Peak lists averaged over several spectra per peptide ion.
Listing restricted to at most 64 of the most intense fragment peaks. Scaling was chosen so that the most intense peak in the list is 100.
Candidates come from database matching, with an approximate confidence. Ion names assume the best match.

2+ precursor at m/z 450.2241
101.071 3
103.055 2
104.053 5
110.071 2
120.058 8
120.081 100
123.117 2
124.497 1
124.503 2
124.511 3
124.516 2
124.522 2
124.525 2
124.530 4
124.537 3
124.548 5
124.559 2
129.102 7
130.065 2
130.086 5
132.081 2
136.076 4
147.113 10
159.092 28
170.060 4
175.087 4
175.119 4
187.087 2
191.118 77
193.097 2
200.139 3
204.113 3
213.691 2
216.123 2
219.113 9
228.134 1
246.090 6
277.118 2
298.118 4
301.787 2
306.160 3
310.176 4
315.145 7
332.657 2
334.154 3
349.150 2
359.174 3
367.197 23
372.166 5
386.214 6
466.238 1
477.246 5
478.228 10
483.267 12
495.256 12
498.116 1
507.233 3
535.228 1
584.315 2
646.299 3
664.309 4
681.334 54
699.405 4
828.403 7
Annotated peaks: 147.113 y1 +K, 310.176 y2 +Y, 367.197 y3 +G, 495.256 y4 +Q, 681.334 y5 +W, 828.403 y6 +F, 219.113 b2 +AF, 129.102 y1-18, 130.086 y1-17, 477.246 y4-18, 478.228 y4-17, 664.309 y5-17, 332.657 y5-17^2+, 191.118 a2, 306.160 int(FW-28), 315.145 int(WQ), 334.154 int(FW), 349.150 int(QGY), 372.166 int(WQG), 535.228 int(WQGY), 101.071 imm Q, 120.081 imm F, 136.076 imm Y, 159.092 imm W
Peptide call: AFWQGYK
Match probability: 99%
Modifications: none | Chemical formula: C45H58N10O10 | Calculated monoisotopic mass: 898.4337 Da | Intensity explained: 75% | Bonds covered: 6 of 6 | Protein: Peptidase B (pepB, P37095) | Protein positions: 73-79 | Taxon: Escherichia coli

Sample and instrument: The biological material was derived from Escherichia coli. These are HCD spectra.